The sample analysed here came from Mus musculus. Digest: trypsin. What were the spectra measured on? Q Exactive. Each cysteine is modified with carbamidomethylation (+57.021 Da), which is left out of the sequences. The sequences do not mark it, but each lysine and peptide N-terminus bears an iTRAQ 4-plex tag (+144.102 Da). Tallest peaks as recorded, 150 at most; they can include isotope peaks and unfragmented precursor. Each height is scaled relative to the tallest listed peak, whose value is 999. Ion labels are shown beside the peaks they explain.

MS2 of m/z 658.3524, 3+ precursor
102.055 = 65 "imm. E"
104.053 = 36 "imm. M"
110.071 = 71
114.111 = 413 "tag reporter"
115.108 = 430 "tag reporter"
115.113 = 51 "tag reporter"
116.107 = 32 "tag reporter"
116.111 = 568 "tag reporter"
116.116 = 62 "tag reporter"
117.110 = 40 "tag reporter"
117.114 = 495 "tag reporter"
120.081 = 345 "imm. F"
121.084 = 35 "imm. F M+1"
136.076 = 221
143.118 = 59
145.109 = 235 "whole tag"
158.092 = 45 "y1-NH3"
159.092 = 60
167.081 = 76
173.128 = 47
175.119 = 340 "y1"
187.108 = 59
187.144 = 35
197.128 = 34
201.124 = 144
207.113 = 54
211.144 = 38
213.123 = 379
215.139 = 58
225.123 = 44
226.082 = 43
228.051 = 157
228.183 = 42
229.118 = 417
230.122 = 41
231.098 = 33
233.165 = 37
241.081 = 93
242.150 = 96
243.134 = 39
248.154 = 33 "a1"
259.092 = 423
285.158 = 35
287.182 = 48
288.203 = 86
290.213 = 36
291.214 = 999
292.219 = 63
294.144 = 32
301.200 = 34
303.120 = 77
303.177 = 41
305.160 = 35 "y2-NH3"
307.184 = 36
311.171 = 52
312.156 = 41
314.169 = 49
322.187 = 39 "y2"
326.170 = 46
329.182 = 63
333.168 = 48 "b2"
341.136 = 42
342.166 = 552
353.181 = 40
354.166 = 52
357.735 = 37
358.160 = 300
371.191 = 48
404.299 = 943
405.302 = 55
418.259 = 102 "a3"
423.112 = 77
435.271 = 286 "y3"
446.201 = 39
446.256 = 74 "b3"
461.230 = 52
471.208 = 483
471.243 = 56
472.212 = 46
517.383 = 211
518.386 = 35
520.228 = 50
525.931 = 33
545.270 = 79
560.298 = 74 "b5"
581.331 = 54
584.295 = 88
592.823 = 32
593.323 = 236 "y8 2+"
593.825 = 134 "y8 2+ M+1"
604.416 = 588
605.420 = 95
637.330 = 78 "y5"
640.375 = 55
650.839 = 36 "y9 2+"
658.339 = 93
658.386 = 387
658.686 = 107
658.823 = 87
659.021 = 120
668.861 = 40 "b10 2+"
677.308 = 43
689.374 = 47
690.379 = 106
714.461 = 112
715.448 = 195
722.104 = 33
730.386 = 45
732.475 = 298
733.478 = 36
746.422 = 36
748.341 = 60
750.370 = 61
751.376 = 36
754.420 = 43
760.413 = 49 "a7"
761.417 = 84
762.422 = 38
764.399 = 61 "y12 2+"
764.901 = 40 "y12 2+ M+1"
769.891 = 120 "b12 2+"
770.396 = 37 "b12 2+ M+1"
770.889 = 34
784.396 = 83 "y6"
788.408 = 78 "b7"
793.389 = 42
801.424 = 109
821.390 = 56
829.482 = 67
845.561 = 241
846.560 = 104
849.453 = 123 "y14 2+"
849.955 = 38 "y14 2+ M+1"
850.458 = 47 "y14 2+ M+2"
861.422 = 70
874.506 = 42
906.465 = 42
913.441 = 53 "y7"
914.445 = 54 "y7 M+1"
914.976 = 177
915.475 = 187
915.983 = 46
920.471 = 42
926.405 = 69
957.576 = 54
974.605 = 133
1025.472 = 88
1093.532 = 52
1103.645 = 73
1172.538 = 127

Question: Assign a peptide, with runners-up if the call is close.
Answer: MGIGGLDKEFSDIFR
Confidence: near certain

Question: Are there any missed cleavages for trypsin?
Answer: Number missed: 1, directly after K8.

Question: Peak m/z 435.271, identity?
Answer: m/z 435.271 represents y3, namely the last 3 residues (IFR), charge 1+.

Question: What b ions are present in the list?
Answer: b2, b3, b5, b7, b10 and b12.

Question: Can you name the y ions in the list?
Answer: y1, y2, y3, y5, y6, y7, y8, y9, y12 and y14.